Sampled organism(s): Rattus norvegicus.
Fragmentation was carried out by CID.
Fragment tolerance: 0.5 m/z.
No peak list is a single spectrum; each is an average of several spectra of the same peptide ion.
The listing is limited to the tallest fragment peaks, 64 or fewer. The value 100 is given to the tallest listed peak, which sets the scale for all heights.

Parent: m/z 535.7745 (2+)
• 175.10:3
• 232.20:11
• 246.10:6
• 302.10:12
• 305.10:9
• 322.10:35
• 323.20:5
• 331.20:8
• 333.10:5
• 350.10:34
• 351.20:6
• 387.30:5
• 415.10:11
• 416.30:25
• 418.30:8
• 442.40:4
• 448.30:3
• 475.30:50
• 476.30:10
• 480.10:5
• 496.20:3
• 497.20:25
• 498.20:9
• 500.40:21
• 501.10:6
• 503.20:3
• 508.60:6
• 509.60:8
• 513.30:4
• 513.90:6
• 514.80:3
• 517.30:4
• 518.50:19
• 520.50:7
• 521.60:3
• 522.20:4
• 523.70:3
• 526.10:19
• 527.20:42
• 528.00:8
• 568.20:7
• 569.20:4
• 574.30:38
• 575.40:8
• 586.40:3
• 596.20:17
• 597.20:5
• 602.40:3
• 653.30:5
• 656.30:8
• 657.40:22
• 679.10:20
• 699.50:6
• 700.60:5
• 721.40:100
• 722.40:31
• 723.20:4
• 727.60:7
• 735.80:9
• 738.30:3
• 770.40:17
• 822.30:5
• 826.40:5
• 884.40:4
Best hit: WYFVGSVGR
ID confidence: confident, 99%
Competing matches: n/a
Calculated monoisotopic mass: 1069.5345 Da | Residues whose order the peaks leave open: none
Peak annotations:
• 175.10:3 [y1+]
• 232.20:11 [y2+]
• 246.10:6 [none]
• 302.10:12 [none]
• 305.10:9 [none]
• 322.10:35 [a2+]
• 323.20:5 [none]
• 331.20:8 [y3+]
• 333.10:5 [none]
• 350.10:34 [b2+]
• 351.20:6 [b2+ iso1]
• 387.30:5 [none]
• 415.10:11 [none]
• 416.30:25 [none]
• 418.30:8 [y4+]
• 442.40:4 [none]
• 448.30:3 [none]
• 475.30:50 [y5+]
• 476.30:10 [y5+ iso1]
• 480.10:5 [none]
• 496.20:3 [none]
• 497.20:25 [b3+]
• 498.20:9 [b3+ iso1]
• 500.40:21 [none]
• 501.10:6 [none]
• 503.20:3 [none]
• 508.60:6 [none]
• 509.60:8 [none]
• 513.30:4 [none]
• 513.90:6 [none]
• 514.80:3 [none]
• 517.30:4 [none]
• 518.50:19 [none]
• 520.50:7 [none]
• 521.60:3 [none]
• 522.20:4 [none]
• 523.70:3 [none]
• 526.10:19 [none]
• 527.20:42 [none]
• 528.00:8 [none]
• 568.20:7 [none]
• 569.20:4 [none]
• 574.30:38 [y6+]
• 575.40:8 [y6+ iso1]
• 586.40:3 [none]
• 596.20:17 [b4+]
• 597.20:5 [b4+ iso1]
• 602.40:3 [none]
• 653.30:5 [b5+]
• 656.30:8 [none]
• 657.40:22 [none]
• 679.10:20 [none]
• 699.50:6 [none]
• 700.60:5 [none]
• 721.40:100 [y7+]
• 722.40:31 [y7+ iso1]
• 723.20:4 [none]
• 727.60:7 [none]
• 735.80:9 [none]
• 738.30:3 [none]
• 770.40:17 [none]
• 822.30:5 [none]
• 826.40:5 [none]
• 884.40:4 [y8+]